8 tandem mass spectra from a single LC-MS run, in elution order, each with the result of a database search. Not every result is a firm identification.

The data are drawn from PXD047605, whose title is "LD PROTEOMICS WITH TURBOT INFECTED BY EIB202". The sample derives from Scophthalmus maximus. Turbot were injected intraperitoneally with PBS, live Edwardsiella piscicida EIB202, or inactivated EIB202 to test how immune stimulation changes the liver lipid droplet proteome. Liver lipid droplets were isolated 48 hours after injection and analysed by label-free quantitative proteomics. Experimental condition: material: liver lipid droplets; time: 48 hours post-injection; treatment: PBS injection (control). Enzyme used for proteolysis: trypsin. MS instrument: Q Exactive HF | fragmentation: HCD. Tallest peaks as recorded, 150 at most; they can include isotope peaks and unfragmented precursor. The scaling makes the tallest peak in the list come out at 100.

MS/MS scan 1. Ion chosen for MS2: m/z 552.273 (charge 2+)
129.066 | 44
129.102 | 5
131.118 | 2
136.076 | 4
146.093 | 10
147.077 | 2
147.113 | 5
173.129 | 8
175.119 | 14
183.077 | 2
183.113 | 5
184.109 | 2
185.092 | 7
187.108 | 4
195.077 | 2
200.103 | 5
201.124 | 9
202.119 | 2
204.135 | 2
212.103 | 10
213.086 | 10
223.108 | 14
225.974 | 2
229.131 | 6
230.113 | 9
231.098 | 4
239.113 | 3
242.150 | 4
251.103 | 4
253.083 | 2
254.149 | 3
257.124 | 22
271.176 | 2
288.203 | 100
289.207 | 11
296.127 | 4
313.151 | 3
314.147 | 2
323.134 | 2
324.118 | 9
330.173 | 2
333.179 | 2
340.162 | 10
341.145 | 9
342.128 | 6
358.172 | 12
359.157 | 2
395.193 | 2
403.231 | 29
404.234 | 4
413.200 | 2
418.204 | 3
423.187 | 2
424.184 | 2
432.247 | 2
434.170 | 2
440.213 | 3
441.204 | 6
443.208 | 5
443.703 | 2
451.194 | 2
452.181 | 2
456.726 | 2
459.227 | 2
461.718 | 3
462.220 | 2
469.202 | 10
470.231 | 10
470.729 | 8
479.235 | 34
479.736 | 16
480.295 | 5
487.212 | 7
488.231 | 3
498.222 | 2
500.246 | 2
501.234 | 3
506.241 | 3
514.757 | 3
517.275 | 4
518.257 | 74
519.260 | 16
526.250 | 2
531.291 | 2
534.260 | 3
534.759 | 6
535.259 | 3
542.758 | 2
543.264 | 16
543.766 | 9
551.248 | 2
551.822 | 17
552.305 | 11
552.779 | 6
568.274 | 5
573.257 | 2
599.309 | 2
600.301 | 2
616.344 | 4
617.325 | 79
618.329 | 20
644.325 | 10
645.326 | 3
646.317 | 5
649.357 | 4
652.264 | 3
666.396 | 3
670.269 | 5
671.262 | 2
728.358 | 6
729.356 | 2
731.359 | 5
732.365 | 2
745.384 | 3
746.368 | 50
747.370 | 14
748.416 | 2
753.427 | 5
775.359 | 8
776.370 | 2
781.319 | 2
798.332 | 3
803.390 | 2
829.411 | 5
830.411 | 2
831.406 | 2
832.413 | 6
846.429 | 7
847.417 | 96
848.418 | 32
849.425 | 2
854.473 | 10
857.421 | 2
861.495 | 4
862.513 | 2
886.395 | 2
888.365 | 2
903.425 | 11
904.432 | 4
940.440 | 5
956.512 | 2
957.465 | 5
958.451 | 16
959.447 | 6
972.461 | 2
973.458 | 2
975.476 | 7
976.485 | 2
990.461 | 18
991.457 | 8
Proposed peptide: AGQTEEPFPK
Match probability: 80%
What each peak is: [(129.066, "b(2)"), (129.102, "y(1)-H2O"), (147.113, "y(1)"), (202.119, "int(QT-CO)"), (212.103, "int(QT-H2O)"), (213.086, "int(TE-H2O)"), (229.131, "a(3)"), (230.113, "int(QT)"), (231.098, "int(TE)"), (239.113, "b(3)-H2O"), (257.124, "b(3)"), (340.162, "b(4)-H2O"), (341.145, "b(4)-NH3"), (358.172, "b(4)"), (359.157, "int(QTE)"), (469.202, "b(5)-H2O"), (479.235, "y(8)-H2O++"), (479.736, "y(8)-H2O++ M+1"), (487.212, "b(5)"), (543.264, "parent-H2O++"), (543.766, "parent-H2O++ M+1"), (599.309, "y(5)-H2O"), (600.301, "y(5)-NH3"), (617.325, "y(5)"), (618.329, "y(5) M+1"), (728.358, "y(6)-H2O"), (729.356, "y(6)-H2O M+1"), (746.368, "y(6)"), (747.370, "y(6) M+1"), (829.411, "y(7)-H2O"), (830.411, "y(7)-H2O M+1"), (847.417, "y(7)"), (848.418, "y(7) M+1"), (849.425, "y(7) M+2"), (957.465, "y(8)-H2O"), (958.451, "y(8)-NH3"), (959.447, "y(8)-NH3 M+1"), (975.476, "y(8)"), (976.485, "y(8) M+1")]
Likely also present: GAQTEVNDLR (2+), giving y(1) 175.119, y(2) 288.203, y(3) 403.231, y(4) 517.275, y(5) 616.344, y(6) 745.384, y(7) 846.429

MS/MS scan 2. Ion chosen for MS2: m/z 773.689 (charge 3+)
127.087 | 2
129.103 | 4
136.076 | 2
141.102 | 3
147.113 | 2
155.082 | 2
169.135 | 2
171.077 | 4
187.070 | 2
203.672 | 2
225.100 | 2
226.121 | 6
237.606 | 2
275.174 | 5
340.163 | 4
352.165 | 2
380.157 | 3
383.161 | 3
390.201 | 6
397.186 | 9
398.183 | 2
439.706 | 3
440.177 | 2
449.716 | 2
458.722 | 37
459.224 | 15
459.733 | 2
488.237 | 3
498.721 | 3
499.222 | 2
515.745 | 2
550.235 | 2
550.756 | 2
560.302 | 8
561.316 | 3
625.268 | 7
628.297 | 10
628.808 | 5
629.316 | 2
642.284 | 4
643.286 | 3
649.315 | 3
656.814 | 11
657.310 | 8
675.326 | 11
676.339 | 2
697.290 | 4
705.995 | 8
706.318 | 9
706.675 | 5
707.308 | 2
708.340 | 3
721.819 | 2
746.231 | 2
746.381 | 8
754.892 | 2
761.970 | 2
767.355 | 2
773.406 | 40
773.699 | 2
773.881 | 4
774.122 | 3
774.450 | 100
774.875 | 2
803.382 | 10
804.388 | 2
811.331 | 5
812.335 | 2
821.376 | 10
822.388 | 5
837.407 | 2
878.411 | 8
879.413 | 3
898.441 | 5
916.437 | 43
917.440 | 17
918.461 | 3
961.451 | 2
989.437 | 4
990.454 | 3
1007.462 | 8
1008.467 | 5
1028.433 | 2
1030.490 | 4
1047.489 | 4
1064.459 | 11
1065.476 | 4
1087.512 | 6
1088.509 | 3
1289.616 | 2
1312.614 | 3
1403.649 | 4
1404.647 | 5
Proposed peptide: unknown

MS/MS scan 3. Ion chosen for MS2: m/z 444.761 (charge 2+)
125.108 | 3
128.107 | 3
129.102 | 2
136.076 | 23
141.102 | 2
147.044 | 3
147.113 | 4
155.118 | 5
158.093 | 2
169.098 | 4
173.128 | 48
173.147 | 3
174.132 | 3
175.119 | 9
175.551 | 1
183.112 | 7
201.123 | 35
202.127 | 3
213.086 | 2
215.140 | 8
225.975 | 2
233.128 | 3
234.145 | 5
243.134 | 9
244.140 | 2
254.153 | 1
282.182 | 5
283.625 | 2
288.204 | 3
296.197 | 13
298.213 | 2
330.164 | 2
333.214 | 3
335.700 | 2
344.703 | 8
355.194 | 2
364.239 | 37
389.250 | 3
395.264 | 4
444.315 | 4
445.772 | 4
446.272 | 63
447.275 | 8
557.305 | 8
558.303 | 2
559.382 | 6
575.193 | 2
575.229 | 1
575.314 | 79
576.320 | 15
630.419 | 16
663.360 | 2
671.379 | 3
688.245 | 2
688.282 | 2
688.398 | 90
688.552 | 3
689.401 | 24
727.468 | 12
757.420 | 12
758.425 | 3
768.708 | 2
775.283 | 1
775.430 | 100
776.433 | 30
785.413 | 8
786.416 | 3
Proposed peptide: LSLEGTLR
Match probability: 95%
Mods: none
Monoisotopic mass: 887.5076 Da
Cleavages seen: 6 of 7
What each peak is: [(158.093, "y(1)-NH3"), (173.128, "a(2)"), (174.132, "a(2) M+1"), (175.119, "y(1)"), (183.112, "b(2)-H2O"), (201.123, "b(2)"), (202.127, "b(2) M+1"), (215.140, "int(TL)"), (243.134, "int(LE)"), (244.140, "int(LE) M+1"), (288.204, "y(2)"), (296.197, "b(3)-H2O"), (330.164, "int(SLE)"), (335.700, "y(6)-H2O++"), (344.703, "y(6)++"), (389.250, "y(3)"), (557.305, "y(5)-H2O"), (558.303, "y(5)-H2O M+1"), (575.314, "y(5)"), (576.320, "y(5) M+1"), (671.379, "y(6)-NH3"), (688.398, "y(6)"), (689.401, "y(6) M+1"), (757.420, "y(7)-H2O"), (758.425, "y(7)-H2O M+1"), (775.430, "y(7)"), (776.433, "y(7) M+1")]

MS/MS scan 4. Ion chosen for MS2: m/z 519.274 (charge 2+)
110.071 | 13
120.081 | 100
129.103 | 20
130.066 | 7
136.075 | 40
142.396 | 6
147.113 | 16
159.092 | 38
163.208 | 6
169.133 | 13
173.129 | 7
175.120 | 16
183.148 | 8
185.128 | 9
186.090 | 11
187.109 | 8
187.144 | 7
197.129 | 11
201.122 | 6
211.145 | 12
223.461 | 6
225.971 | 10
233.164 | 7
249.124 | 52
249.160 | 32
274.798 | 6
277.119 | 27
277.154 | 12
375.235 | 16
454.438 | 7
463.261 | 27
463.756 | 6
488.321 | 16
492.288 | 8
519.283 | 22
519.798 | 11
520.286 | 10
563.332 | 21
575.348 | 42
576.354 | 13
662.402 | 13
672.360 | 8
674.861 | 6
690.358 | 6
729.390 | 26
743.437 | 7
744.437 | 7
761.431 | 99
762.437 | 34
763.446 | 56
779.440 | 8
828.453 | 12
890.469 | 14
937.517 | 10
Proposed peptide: FEWSIISR
Match probability: 95%
Mods: none
Monoisotopic mass: 1036.5342 Da
Cleavages seen: 6 of 7
What each peak is: [(120.081, "F immonium"), (159.092, "W immonium"), (173.129, "int(SI-CO)"), (175.120, "y(1)"), (201.122, "int(SI)"), (249.124, "a(2)"), (277.119, "b(2)"), (375.235, "y(3)"), (488.321, "y(4)"), (575.348, "y(5)"), (576.354, "y(5) M+1"), (761.431, "y(6)"), (762.437, "y(6) M+1"), (890.469, "y(7)")]

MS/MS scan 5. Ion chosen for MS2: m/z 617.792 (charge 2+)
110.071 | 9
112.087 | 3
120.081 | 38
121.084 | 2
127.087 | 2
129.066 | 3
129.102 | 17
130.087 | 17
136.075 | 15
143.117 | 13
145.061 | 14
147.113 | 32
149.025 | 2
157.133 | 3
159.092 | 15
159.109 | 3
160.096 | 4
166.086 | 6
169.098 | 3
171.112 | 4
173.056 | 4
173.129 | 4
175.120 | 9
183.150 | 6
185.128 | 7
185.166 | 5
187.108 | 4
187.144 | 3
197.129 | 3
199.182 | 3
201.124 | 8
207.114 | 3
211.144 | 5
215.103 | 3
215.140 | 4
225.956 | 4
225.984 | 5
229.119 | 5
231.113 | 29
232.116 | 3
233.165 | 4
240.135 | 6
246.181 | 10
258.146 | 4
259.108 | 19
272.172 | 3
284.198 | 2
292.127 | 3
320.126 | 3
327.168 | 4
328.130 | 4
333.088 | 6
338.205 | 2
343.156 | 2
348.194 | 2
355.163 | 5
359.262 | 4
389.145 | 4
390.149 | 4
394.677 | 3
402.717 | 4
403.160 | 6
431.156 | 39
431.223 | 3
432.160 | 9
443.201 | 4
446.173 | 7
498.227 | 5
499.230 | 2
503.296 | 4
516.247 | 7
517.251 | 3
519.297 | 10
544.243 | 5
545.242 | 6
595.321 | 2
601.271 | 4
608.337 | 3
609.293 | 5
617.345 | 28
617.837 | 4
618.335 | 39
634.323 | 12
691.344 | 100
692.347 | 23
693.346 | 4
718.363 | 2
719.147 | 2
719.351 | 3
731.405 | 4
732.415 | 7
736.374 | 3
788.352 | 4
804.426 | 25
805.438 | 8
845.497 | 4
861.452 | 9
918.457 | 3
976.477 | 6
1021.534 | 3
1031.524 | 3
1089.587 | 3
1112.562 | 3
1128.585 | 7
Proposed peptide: no reliable match

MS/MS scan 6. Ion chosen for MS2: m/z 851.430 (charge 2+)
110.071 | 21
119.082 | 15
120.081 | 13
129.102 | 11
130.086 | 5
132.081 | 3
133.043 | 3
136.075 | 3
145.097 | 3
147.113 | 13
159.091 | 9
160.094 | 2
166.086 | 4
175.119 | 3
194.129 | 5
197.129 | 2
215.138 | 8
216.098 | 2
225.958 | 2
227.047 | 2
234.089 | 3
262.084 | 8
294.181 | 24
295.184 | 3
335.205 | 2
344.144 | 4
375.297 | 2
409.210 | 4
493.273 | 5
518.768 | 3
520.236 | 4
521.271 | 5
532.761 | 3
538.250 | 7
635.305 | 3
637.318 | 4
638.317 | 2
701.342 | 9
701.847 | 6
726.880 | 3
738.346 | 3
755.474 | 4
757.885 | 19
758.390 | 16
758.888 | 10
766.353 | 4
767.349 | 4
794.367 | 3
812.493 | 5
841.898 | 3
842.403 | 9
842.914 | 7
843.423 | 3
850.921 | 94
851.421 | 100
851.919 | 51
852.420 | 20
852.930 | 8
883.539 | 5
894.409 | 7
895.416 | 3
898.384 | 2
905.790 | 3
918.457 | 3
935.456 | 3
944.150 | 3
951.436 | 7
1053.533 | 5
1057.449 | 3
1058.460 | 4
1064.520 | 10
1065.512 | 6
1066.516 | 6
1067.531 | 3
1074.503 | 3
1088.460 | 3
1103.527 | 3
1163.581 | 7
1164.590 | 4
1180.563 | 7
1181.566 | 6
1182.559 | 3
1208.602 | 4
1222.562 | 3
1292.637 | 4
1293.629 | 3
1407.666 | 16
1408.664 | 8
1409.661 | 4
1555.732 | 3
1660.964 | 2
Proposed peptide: no reliable match

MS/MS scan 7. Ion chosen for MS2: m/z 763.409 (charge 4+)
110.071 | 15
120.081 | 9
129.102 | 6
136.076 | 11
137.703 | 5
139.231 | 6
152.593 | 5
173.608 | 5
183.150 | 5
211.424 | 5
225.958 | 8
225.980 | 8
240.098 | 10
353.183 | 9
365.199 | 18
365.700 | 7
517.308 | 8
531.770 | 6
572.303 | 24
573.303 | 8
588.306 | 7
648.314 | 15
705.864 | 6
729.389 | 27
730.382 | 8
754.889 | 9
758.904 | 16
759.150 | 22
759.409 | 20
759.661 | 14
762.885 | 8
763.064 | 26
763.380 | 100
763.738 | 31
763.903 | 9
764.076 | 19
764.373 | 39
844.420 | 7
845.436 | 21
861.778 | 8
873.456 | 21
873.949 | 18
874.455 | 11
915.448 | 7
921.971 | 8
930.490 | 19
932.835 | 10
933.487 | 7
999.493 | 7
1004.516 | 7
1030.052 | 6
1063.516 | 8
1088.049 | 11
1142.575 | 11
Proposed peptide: QQLVSAHLDSLLGPQAHINLADPDGALTR
Match probability: 90%
Mods: none
Monoisotopic mass: 3049.5945 Da
Cleavages seen: 7 of 28
Protein match: Dynactin 2 (p50) (DCTN2, A0A8D3AME5)
What each peak is: [(110.071, "H immonium"), (240.098, "b(2)-NH3"), (353.183, "b(3)-NH3"), (365.199, "y(7)++"), (365.700, "y(7)++ M+1"), (517.308, "y(5)"), (531.770, "b(10)-NH3++"), (588.306, "b(11)-NH3++"), (729.389, "y(7)"), (758.904, "parent-H2O++++"), (759.150, "parent-NH3++++"), (844.420, "y(8)"), (845.436, "b(24)+++"), (873.456, "y(17)++"), (915.448, "y(9)"), (1030.052, "y(20)++"), (1142.575, "y(11)")]

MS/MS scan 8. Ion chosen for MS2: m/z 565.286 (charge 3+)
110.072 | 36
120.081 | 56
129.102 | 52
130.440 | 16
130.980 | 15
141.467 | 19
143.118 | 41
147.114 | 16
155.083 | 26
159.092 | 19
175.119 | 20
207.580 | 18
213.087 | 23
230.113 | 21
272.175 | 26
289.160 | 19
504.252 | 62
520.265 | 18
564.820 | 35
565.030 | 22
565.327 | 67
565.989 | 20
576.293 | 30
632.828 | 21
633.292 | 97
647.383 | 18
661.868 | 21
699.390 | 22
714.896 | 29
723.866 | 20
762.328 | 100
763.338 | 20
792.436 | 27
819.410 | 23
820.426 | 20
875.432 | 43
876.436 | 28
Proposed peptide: WLVC[Carbamidomethyl]FLLEESQNR
Match probability: 95%
Mods: carbamidomethylation on C4
Monoisotopic mass: 1692.8294 Da
Cleavages seen: 6 of 12
What each peak is: [(120.081, "F immonium"), (159.092, "W immonium"), (175.119, "y(1)"), (272.175, "a(2)"), (289.160, "y(2)"), (504.252, "y(4)"), (633.292, "y(5)"), (762.328, "y(6)"), (763.338, "y(6) M+1"), (819.410, "b(6)"), (875.432, "y(7)"), (876.436, "y(7) M+1")]